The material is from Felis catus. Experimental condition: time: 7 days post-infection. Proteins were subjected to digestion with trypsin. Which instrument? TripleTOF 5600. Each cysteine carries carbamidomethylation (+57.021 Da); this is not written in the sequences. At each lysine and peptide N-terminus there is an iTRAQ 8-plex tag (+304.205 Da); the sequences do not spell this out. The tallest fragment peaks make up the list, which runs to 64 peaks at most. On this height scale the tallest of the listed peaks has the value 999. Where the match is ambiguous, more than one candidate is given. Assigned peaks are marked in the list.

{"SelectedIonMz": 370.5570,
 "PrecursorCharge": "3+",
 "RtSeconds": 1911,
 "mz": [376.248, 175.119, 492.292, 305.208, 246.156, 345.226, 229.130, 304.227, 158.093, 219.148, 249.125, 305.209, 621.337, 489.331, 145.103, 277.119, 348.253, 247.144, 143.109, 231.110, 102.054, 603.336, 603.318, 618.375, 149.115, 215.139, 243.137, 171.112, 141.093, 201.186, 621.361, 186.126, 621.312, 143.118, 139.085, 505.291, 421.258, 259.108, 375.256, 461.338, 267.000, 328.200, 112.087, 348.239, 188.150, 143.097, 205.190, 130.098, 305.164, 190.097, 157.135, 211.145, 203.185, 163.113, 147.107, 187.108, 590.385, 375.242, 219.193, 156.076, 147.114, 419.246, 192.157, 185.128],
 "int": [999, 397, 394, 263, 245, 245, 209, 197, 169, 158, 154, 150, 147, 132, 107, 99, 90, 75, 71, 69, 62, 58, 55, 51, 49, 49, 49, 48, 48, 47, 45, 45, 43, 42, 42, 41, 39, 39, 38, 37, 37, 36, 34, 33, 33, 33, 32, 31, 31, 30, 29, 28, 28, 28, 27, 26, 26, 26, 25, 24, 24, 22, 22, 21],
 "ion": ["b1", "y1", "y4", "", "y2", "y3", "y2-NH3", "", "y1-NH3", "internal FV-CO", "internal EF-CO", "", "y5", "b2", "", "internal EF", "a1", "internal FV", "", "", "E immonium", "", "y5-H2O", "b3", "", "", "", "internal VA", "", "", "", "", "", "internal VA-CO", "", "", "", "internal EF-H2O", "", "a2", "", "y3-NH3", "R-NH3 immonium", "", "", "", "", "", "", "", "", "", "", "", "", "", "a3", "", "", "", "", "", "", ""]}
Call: ALEFVAR
Posterior probability: 99%
Modifications: only the fixed ones
Formula: C44[13C]7H84N13[15N]O13
Calculated mass: 1108.6547 Da
Matched intensity: 66%
Backbone bonds with an ion: 6 of 6
Taxon: Felis catus
Observed mass: 1108.649 Da
Order taken from the database: none